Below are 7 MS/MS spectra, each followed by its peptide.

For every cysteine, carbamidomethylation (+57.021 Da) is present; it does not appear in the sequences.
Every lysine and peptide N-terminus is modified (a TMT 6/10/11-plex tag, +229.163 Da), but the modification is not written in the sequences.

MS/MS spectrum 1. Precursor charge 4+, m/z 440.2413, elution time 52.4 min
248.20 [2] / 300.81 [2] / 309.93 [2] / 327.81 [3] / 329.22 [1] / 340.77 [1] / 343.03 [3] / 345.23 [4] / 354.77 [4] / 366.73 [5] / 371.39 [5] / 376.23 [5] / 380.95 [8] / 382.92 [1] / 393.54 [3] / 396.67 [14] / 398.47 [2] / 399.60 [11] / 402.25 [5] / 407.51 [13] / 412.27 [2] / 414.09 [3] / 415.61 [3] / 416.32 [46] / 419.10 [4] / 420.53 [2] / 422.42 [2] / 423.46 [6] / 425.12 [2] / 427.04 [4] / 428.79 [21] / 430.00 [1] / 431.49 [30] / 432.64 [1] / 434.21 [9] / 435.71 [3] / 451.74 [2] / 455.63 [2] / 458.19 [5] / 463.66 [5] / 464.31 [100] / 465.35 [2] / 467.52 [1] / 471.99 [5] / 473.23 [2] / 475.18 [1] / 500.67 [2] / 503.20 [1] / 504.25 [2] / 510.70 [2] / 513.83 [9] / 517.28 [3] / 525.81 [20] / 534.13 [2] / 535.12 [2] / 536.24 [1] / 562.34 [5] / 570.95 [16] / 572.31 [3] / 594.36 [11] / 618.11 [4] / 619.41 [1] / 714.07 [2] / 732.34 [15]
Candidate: VSSDNVADLHDK [secure]
Explained intensity: 48%; From protein: Proteasome subunit beta type-5 (Psmb5, O55234)
Labelled peaks:
248.20 [2] <?> / 300.81 [2] <?> / 309.93 [2] <?> / 327.81 [3] <?> / 329.22 [1] <?> / 340.77 [1] <?> / 343.03 [3] <?> / 345.23 [4] <?> / 354.77 [4] <?> / 366.73 [5] <?> / 371.39 [5] <?> / 376.23 [5] <y1> / 380.95 [8] <y8+++> / 382.92 [1] <?> / 393.54 [3] <?> / 396.67 [14] <?> / 398.47 [2] <?> / 399.60 [11] <?> / 402.25 [5] <?> / 407.51 [13] <?> / 412.27 [2] <?> / 414.09 [3] <?> / 415.61 [3] <?> / 416.32 [46] <b2 or b6++> / 419.10 [4] <?> / 420.53 [2] <?> / 422.42 [2] <?> / 423.46 [6] <?> / 425.12 [2] <?> / 427.04 [4] <?> / 428.79 [21] <y5++> / 430.00 [1] <?> / 431.49 [30] <?> / 432.64 [1] <?> / 434.21 [9] <?> / 435.71 [3] <?> / 451.74 [2] <?> / 455.63 [2] <?> / 458.19 [5] <?> / 463.66 [5] <?> / 464.31 [100] <y6++> / 465.35 [2] <?> / 467.52 [1] <?> / 471.99 [5] <?> / 473.23 [2] <?> / 475.18 [1] <?> / 500.67 [2] <?> / 503.20 [1] <?> / 504.25 [2] <?> / 510.70 [2] <?> / 513.83 [9] <y7++> / 517.28 [3] <?> / 525.81 [20] <?> / 534.13 [2] <?> / 535.12 [2] <?> / 536.24 [1] <?> / 562.34 [5] <?> / 570.95 [16] <y8++> / 572.31 [3] <?> / 594.36 [11] <?> / 618.11 [4] <?> / 619.41 [1] <?> / 714.07 [2] <?> / 732.34 [15] <b5>

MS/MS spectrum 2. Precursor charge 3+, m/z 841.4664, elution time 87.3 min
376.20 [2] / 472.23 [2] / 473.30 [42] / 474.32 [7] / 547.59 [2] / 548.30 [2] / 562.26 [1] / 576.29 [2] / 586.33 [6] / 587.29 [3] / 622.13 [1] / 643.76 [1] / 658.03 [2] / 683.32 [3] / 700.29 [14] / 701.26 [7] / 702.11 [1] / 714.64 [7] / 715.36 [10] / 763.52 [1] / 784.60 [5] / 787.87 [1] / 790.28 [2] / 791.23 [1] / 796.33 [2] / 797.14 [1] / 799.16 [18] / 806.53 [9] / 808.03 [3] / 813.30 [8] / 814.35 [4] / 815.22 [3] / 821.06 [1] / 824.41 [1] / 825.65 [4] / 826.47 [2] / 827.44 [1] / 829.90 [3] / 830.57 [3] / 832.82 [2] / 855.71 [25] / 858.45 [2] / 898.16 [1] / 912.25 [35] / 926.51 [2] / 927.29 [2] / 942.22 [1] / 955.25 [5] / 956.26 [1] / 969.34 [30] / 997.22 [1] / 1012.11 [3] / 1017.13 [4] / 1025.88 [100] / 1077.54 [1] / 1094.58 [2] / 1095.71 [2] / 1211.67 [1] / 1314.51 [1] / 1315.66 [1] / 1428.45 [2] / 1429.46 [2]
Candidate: YYHDFPVYNPALLNLPK [secure]
Explained intensity: 81%; From protein: Vang-like protein 2 (Vangl2, Q91ZD4)
Labelled peaks:
376.20 [2] <y1> / 472.23 [2] <?> / 473.30 [42] <y2> / 474.32 [7] <y2 isotope> / 547.59 [2] <?> / 548.30 [2] <?> / 562.26 [1] <?> / 576.29 [2] <?> / 586.33 [6] <y3> / 587.29 [3] <y3 isotope> / 622.13 [1] <?> / 643.76 [1] <?> / 658.03 [2] <?> / 683.32 [3] <y4-NH3> / 700.29 [14] <y4> / 701.26 [7] <y4 isotope> / 702.11 [1] <?> / 714.64 [7] <b9++> / 715.36 [10] <?> / 763.52 [1] <?> / 784.60 [5] <y12++> / 787.87 [1] <?> / 790.28 [2] <?> / 791.23 [1] <?> / 796.33 [2] <y5-NH3> / 797.14 [1] <y5-NH3 isotope> / 799.16 [18] <b11++> / 806.53 [9] <?> / 808.03 [3] <b4> / 813.30 [8] <y5> / 814.35 [4] <y5 isotope> / 815.22 [3] <?> / 821.06 [1] <?> / 824.41 [1] <?> / 825.65 [4] <?> / 826.47 [2] <?> / 827.44 [1] <?> / 829.90 [3] <?> / 830.57 [3] <?> / 832.82 [2] <?> / 855.71 [25] <b12++> / 858.45 [2] <?> / 898.16 [1] <?> / 912.25 [35] <b13++> / 926.51 [2] <?> / 927.29 [2] <a5> / 942.22 [1] <?> / 955.25 [5] <b5> / 956.26 [1] <b5 isotope> / 969.34 [30] <b14++> / 997.22 [1] <?> / 1012.11 [3] <?> / 1017.13 [4] <?> / 1025.88 [100] <b15++> / 1077.54 [1] <?> / 1094.58 [2] <y8> / 1095.71 [2] <?> / 1211.67 [1] <?> / 1314.51 [1] <b8> / 1315.66 [1] <b8 isotope> / 1428.45 [2] <b9> / 1429.46 [2] <b9 isotope>

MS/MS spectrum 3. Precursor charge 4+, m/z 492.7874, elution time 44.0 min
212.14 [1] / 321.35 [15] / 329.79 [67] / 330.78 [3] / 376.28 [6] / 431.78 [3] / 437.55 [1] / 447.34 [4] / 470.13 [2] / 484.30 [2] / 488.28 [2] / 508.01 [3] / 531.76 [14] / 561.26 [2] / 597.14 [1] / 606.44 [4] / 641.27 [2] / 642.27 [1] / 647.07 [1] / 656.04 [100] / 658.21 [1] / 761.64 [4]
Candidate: DLDINRPGTVPNAK [probable]
Explained intensity: 80%; From protein: Protein NDRG4 (Ndrg4, Q8BTG7)
Labelled peaks:
212.14 [1] <?> / 321.35 [15] <?> / 329.79 [67] <y4++> / 330.78 [3] <?> / 376.28 [6] <y1> / 431.78 [3] <?> / 437.55 [1] <?> / 447.34 [4] <y2> / 470.13 [2] <?> / 484.30 [2] <?> / 488.28 [2] <parent-H2O++++> / 508.01 [3] <?> / 531.76 [14] <?> / 561.26 [2] <y3> / 597.14 [1] <?> / 606.44 [4] <b9++> / 641.27 [2] <y4-NH3> / 642.27 [1] <?> / 647.07 [1] <?> / 656.04 [100] <b10++> / 658.21 [1] <?> / 761.64 [4] <b12++>

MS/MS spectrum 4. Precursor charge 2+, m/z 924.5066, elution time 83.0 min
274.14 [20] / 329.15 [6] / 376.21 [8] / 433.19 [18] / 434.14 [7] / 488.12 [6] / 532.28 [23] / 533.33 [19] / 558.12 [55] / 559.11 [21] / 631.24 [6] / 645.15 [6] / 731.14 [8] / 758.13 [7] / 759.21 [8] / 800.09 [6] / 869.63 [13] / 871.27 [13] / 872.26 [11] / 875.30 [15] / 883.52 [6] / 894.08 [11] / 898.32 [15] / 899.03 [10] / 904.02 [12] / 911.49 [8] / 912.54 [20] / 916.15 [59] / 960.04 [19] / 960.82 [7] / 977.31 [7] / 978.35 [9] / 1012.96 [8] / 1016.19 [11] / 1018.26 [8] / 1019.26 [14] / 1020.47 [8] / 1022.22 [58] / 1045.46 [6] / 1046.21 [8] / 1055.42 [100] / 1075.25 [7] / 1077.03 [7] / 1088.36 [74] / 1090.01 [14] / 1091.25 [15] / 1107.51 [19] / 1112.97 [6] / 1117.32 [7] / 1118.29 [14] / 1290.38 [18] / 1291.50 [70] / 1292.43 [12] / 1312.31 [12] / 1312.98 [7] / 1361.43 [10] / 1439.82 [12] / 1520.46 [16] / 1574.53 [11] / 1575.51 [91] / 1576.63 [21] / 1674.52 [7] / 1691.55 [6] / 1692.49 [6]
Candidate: VNDSILFVNEVDVR [secure]
Explained intensity: 17%
Labelled peaks:
274.14 [20] <y2> / 329.15 [6] <b1> / 376.21 [8] <?> / 433.19 [18] <?> / 434.14 [7] <?> / 488.12 [6] <y4> / 532.28 [23] <?> / 533.33 [19] <?> / 558.12 [55] <b3> / 559.11 [21] <b3 isotope> / 631.24 [6] <?> / 645.15 [6] <b4> / 731.14 [8] <y6> / 758.13 [7] <b5> / 759.21 [8] <?> / 800.09 [6] <?> / 869.63 [13] <?> / 871.27 [13] <b6> / 872.26 [11] <?> / 875.30 [15] <?> / 883.52 [6] <?> / 894.08 [11] <?> / 898.32 [15] <?> / 899.03 [10] <?> / 904.02 [12] <?> / 911.49 [8] <?> / 912.54 [20] <?> / 916.15 [59] <?> / 960.04 [19] <?> / 960.82 [7] <?> / 977.31 [7] <y8> / 978.35 [9] <?> / 1012.96 [8] <?> / 1016.19 [11] <?> / 1018.26 [8] <b7> / 1019.26 [14] <?> / 1020.47 [8] <?> / 1022.22 [58] <?> / 1045.46 [6] <?> / 1046.21 [8] <?> / 1055.42 [100] <?> / 1075.25 [7] <?> / 1077.03 [7] <?> / 1088.36 [74] <?> / 1090.01 [14] <?> / 1091.25 [15] <?> / 1107.51 [19] <?> / 1112.97 [6] <?> / 1117.32 [7] <b8> / 1118.29 [14] <?> / 1290.38 [18] <y11> / 1291.50 [70] <?> / 1292.43 [12] <?> / 1312.31 [12] <?> / 1312.98 [7] <?> / 1361.43 [10] <?> / 1439.82 [12] <?> / 1520.46 [16] <?> / 1574.53 [11] <b12> / 1575.51 [91] <?> / 1576.63 [21] <?> / 1674.52 [7] <?> / 1691.55 [6] <?> / 1692.49 [6] <?>

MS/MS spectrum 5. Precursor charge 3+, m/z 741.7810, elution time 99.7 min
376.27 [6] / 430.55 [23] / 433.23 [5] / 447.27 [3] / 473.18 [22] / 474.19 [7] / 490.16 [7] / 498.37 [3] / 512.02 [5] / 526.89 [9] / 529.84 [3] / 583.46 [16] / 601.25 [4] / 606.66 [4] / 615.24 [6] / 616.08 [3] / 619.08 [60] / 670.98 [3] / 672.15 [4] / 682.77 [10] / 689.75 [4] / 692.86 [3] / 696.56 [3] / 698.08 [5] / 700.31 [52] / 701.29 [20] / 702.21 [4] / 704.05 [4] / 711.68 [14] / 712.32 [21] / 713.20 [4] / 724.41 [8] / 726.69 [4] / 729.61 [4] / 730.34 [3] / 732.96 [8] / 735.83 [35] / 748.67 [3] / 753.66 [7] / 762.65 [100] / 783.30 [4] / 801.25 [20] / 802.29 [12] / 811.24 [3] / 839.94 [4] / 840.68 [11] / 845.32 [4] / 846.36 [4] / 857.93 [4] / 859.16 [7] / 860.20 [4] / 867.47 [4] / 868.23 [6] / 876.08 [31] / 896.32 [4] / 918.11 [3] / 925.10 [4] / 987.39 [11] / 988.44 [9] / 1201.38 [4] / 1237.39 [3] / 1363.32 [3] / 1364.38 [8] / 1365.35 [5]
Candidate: LSQPGVAIGLAWTPLGGK [secure]
Explained intensity: 62%; From protein: Lon protease homolog 2, peroxisomal (Lonp2, Q9DBN5)
Labelled peaks:
376.27 [6] <y1> / 430.55 [23] <?> / 433.23 [5] <y2> / 447.27 [3] <?> / 473.18 [22] <y3-NH3> / 474.19 [7] <y3-NH3 isotope> / 490.16 [7] <y3> / 498.37 [3] <?> / 512.02 [5] <?> / 526.89 [9] <b9++> / 529.84 [3] <?> / 583.46 [16] <b10++> / 601.25 [4] <?> / 606.66 [4] <?> / 615.24 [6] <?> / 616.08 [3] <?> / 619.08 [60] <b11++> / 670.98 [3] <?> / 672.15 [4] <?> / 682.77 [10] <?> / 689.75 [4] <?> / 692.86 [3] <?> / 696.56 [3] <?> / 698.08 [5] <?> / 700.31 [52] <y5> / 701.29 [20] <y5 isotope> / 702.21 [4] <?> / 704.05 [4] <?> / 711.68 [14] <b12++> / 712.32 [21] <b5> / 713.20 [4] <b5 isotope> / 724.41 [8] <?> / 726.69 [4] <?> / 729.61 [4] <?> / 730.34 [3] <?> / 732.96 [8] <?> / 735.83 [35] <parent-H2O+++> / 748.67 [3] <?> / 753.66 [7] <?> / 762.65 [100] <b13++> / 783.30 [4] <?> / 801.25 [20] <y6> / 802.29 [12] <y6 isotope> / 811.24 [3] <?> / 839.94 [4] <?> / 840.68 [11] <?> / 845.32 [4] <?> / 846.36 [4] <?> / 857.93 [4] <?> / 859.16 [7] <?> / 860.20 [4] <?> / 867.47 [4] <b15++> / 868.23 [6] <?> / 876.08 [31] <?> / 896.32 [4] <?> / 918.11 [3] <?> / 925.10 [4] <?> / 987.39 [11] <y7> / 988.44 [9] <?> / 1201.38 [4] <?> / 1237.39 [3] <?> / 1363.32 [3] <?> / 1364.38 [8] <?> / 1365.35 [5] <?>

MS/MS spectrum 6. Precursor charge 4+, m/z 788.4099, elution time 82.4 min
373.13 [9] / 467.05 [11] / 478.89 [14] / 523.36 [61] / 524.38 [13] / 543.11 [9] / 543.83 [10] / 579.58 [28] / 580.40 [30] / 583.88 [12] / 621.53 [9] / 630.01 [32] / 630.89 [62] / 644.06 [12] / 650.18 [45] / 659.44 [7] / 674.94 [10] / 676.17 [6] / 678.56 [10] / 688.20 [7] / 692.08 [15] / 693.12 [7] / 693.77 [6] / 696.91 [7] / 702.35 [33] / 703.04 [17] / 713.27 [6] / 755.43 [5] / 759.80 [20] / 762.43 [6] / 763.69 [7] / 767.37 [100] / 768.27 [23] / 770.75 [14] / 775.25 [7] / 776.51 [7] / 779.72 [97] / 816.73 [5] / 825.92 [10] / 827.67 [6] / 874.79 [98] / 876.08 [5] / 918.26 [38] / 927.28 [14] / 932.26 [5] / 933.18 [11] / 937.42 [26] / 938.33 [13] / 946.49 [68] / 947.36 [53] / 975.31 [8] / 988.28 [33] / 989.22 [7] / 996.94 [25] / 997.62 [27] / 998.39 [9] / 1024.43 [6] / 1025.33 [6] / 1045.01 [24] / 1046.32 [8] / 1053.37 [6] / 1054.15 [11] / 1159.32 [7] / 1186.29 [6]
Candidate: NMTVEQLLTGSPTS(ph)PTVEPEKPTR [probable]
Explained intensity: 24%; From protein: (E3-independent) E2 ubiquitin-conjugating enzyme UBE2O (Ube2o, Q6ZPJ3)
Labelled peaks:
373.13 [9] <y3> / 467.05 [11] <?> / 478.89 [14] <y6++> / 523.36 [61] <?> / 524.38 [13] <?> / 543.11 [9] <?> / 543.83 [10] <?> / 579.58 [28] <?> / 580.40 [30] <?> / 583.88 [12] <?> / 621.53 [9] <?> / 630.01 [32] <?> / 630.89 [62] <?> / 644.06 [12] <?> / 650.18 [45] <?> / 659.44 [7] <?> / 674.94 [10] <?> / 676.17 [6] <?> / 678.56 [10] <?> / 688.20 [7] <?> / 692.08 [15] <y10++> / 693.12 [7] <?> / 693.77 [6] <?> / 696.91 [7] <?> / 702.35 [33] <?> / 703.04 [17] <?> / 713.27 [6] <?> / 755.43 [5] <?> / 759.80 [20] <?> / 762.43 [6] <?> / 763.69 [7] <?> / 767.37 [100] <?> / 768.27 [23] <?> / 770.75 [14] <?> / 775.25 [7] <?> / 776.51 [7] <?> / 779.72 [97] <?> / 816.73 [5] <?> / 825.92 [10] <y12++> / 827.67 [6] <?> / 874.79 [98] <y13++> / 876.08 [5] <b14-H2O++> / 918.26 [38] <y14++> / 927.28 [14] <?> / 932.26 [5] <?> / 933.18 [11] <?> / 937.42 [26] <y15-H2O++> / 938.33 [13] <?> / 946.49 [68] <y15++> / 947.36 [53] <?> / 975.31 [8] <?> / 988.28 [33] <?> / 989.22 [7] <?> / 996.94 [25] <y16++> / 997.62 [27] <?> / 998.39 [9] <?> / 1024.43 [6] <?> / 1025.33 [6] <?> / 1045.01 [24] <?> / 1046.32 [8] <?> / 1053.37 [6] <?> / 1054.15 [11] <?> / 1159.32 [7] <?> / 1186.29 [6] <?>

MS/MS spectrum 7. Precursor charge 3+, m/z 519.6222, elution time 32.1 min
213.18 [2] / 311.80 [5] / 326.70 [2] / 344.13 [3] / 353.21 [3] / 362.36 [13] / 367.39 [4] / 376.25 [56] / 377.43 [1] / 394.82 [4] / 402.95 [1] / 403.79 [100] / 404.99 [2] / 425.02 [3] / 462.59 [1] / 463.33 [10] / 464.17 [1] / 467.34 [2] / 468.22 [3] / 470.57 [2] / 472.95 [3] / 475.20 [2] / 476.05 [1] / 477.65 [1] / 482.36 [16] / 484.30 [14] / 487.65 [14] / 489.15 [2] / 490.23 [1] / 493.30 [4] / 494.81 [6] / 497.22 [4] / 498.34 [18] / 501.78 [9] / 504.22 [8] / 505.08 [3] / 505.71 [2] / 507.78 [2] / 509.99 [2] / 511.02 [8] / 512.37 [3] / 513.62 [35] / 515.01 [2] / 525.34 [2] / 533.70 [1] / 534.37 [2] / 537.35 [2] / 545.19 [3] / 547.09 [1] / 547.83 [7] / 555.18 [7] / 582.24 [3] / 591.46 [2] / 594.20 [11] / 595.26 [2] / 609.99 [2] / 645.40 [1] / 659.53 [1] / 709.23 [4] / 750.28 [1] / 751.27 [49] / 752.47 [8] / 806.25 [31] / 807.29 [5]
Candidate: THSPVPDMSK [secure]
Explained intensity: 67%; From protein: Zinc finger CCHC domain-containing protein 8 (Zcchc8, Q9CYA6)
Labelled peaks:
213.18 [2] <?> / 311.80 [5] <?> / 326.70 [2] <?> / 344.13 [3] <?> / 353.21 [3] <?> / 362.36 [13] <?> / 367.39 [4] <?> / 376.25 [56] <b5++ or y1> / 377.43 [1] <?> / 394.82 [4] <?> / 402.95 [1] <?> / 403.79 [100] <y5++> / 404.99 [2] <?> / 425.02 [3] <?> / 462.59 [1] <?> / 463.33 [10] <y2> / 464.17 [1] <y2 isotope> / 467.34 [2] <?> / 468.22 [3] <b2> / 470.57 [2] <?> / 472.95 [3] <?> / 475.20 [2] <?> / 476.05 [1] <?> / 477.65 [1] <?> / 482.36 [16] <b7++> / 484.30 [14] <?> / 487.65 [14] <?> / 489.15 [2] <?> / 490.23 [1] <?> / 493.30 [4] <?> / 494.81 [6] <?> / 497.22 [4] <?> / 498.34 [18] <?> / 501.78 [9] <y7++> / 504.22 [8] <?> / 505.08 [3] <?> / 505.71 [2] <?> / 507.78 [2] <?> / 509.99 [2] <?> / 511.02 [8] <?> / 512.37 [3] <?> / 513.62 [35] <parent-H2O+++> / 515.01 [2] <?> / 525.34 [2] <?> / 533.70 [1] <?> / 534.37 [2] <?> / 537.35 [2] <?> / 545.19 [3] <y8++> / 547.09 [1] <?> / 547.83 [7] <b8++> / 555.18 [7] <b3> / 582.24 [3] <?> / 591.46 [2] <?> / 594.20 [11] <y3> / 595.26 [2] <y3 isotope> / 609.99 [2] <?> / 645.40 [1] <?> / 659.53 [1] <?> / 709.23 [4] <y4> / 750.28 [1] <?> / 751.27 [49] <b5> / 752.47 [8] <?> / 806.25 [31] <y5> / 807.29 [5] <y5 isotope>

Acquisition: The analysed material came from Mus musculus. The protease used was trypsin. Note that fragmentation was by CID. Fragments were measured at unit resolution, so match them within 0.5 m/z.